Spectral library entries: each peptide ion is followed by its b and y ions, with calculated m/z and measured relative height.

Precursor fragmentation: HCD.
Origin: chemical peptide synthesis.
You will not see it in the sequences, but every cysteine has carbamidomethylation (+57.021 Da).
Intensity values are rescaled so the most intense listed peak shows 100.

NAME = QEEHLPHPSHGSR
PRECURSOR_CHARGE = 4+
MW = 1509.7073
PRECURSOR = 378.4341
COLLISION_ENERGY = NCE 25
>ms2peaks
(640.316,86) <y6>
(637.294,2) <b5>
(543.263,16) <y5>
(524.210,10) <b4>
(494.260,7) <y9(2+)>
(461.557,3) <y12(3+)>
(456.231,22) <y4>
(437.718,58) <y8(2+)>
(418.543,3) <y11(3+)>
(389.191,25) <y7(2+)>
(375.528,28) <y10(3+)>
(329.842,14) <y9(3+)>
(320.662,100) <y6(2+)>
(319.172,48) <y3>
(292.147,36) <y8(3+)>
(272.135,9) <y5(2+)>
(262.609,3) <b4(2+)>
(262.151,6) <y2>
(259.797,3) <y7(3+)>
(228.619,24) <y4(2+)>
(175.119,3) <y1>
$$$$

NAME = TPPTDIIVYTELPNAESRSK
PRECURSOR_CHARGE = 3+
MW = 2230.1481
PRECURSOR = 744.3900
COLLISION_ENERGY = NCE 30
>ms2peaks
(1606.844,1) <y14>
(1493.759,7) <y13>
(1394.691,13) <y12>
(1231.628,14) <y11>
(1230.625,3) <b11>
(1130.580,12) <y10>
(1065.557,4) <y19(2+)>
(1017.031,38) <y18(2+)>
(1001.537,16) <y9>
(1000.535,6) <b9>
(968.505,4) <y17(2+)>
(917.981,3) <y16(2+)>
(888.453,100) <y8>
(860.467,4) <y15(2+)>
(837.472,14) <b8>
(803.925,5) <y14(2+)>
(791.401,12) <y7>
(747.383,4) <y13(2+)>
(738.403,13) <b7>
(697.849,3) <y12(2+)>
(677.358,8) <y6>
(625.319,4) <b6>
(616.318,2) <y11(2+)>
(606.321,7) <y5>
(565.794,1) <y10(2+)>
(501.272,9) <y9(2+)>
(477.278,8) <y4>
(444.730,42) <y8(2+)>
(296.160,2) <b3>
(199.108,19) <b2>
$$$$

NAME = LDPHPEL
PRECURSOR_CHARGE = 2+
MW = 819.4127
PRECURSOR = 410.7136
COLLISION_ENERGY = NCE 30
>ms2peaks
(707.336,6) <y6>
(689.325,3) <b6>
(592.309,55) <y5>
(495.256,14) <y4>
(358.197,100) <y3>
(326.171,8) <b3>
(296.658,2) <y5(2+)>
(261.145,2) <y2>
(229.118,30) <b2>
(132.102,30) <y1>
$$$$

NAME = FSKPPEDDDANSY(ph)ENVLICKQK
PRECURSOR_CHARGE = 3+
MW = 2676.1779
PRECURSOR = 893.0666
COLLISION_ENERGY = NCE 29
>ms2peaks
(1374.649,3) <y10>
(1222.046,2) <y20(2+)>
(1216.512,3) <b11>
(1157.999,100) <y19(2+)>
(1131.619,7) <y9>
(1102.469,5) <b10>
(1031.432,4) <b9>
(1002.576,12) <y8>
(996.424,3) <y16(2+)>
(944.867,6) <b16(2+)>
(938.911,4) <y15(2+)>
(916.405,3) <b8>
(895.333,9) <b15(2+)>
(888.534,10) <y7>
(881.398,7) <y14(2+)>
(823.884,7) <y13(2+)>
(801.378,3) <b7>
(789.465,43) <y6>
(788.365,4) <y12(2+)>
(731.344,6) <y11(2+)>
(687.828,2) <y10(2+)>
(686.351,3) <b6>
(676.381,34) <y5>
(566.313,4) <y9(2+)>
(563.297,46) <y4>
(516.219,3) <b9(2+)>
(501.792,4) <y8(2+)>
(460.255,6) <b4>
(444.770,1) <y7(2+)>
(403.266,11) <y3>
(395.236,3) <y6(2+)>
(363.203,16) <b3>
(338.694,2) <y5(2+)>
(275.171,6) <y2>
(235.108,6) <b2>
(147.113,6) <y1>
$$$$

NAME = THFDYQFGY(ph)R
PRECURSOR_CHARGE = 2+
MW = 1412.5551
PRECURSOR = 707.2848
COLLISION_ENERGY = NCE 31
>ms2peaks
(1175.456,100) <y8>
(1028.387,36) <y7>
(913.360,39) <y6>
(792.331,2) <b6>
(750.297,2) <y5>
(664.273,3) <b5>
(656.761,32) <y9(2+)>
(622.238,12) <y4>
(501.209,10) <b4>
(475.170,10) <y3>
(418.149,2) <y2>
(386.182,20) <b3>
(239.114,89) <b2>
(175.119,11) <y1>
$$$$

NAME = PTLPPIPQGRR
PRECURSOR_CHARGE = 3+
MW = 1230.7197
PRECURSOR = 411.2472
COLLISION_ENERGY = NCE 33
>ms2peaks
(920.542,3) <y8>
(823.490,11) <y7>
(726.437,2) <y6>
(613.353,20) <y5>
(567.841,16) <y10(2+)>
(517.317,16) <y9(2+)>
(460.775,100) <y8(2+)>
(412.248,27) <y7(2+)>
(409.245,3) <b4>
(363.722,3) <y6(2+)>
(312.192,2) <b3>
(307.180,17) <y5(2+)>
(199.108,17) <b2>
(175.119,17) <y1>
$$$$

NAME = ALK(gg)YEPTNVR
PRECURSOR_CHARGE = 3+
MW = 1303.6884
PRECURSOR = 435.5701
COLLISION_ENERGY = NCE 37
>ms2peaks
(878.437,8) <y7>
(719.372,3) <b5>
(715.373,8) <y6>
(590.330,5) <b4>
(586.331,100) <y5>
(489.278,50) <y4>
(427.266,25) <b3>
(388.230,28) <y3>
(295.668,1) <b4(2+)>
(293.669,12) <y5(2+)>
(274.187,11) <y2>
(185.128,10) <b2>
(175.119,25) <y1>
$$$$

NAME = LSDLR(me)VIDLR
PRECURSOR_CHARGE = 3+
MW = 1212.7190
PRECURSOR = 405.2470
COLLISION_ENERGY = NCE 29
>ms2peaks
(926.531,1) <b8>
(615.382,3) <y5>
(550.825,41) <y9(2+)>
(516.314,2) <y4>
(507.309,12) <y8(2+)>
(449.795,37) <y7(2+)>
(403.230,2) <y3>
(288.203,100) <y2>
(201.123,4) <b2>
(175.119,5) <y1>
$$$$

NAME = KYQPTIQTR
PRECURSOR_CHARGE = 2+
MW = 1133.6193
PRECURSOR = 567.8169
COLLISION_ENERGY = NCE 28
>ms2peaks
(1006.532,39) <y8>
(843.468,38) <y7>
(715.410,100) <y6>
(618.357,3) <y5>
(517.309,2) <y4>
(503.769,1) <y8(2+)>
(422.238,2) <y7(2+)>
(420.224,22) <b3>
(404.225,5) <y3>
(358.208,2) <y6(2+)>
(292.166,9) <b2>
(276.167,2) <y2>
(175.119,2) <y1>
$$$$

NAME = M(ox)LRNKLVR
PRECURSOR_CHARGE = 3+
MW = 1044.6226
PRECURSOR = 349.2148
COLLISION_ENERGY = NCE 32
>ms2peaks
(659.366,4) <b5>
(629.409,11) <y5>
(531.271,4) <b4>
(515.366,9) <y4>
(449.801,33) <y7(2+)>
(393.259,24) <y6(2+)>
(387.271,83) <y3>
(274.187,100) <y2>
(194.139,2) <y3(2+)>
(175.119,64) <y1>
$$$$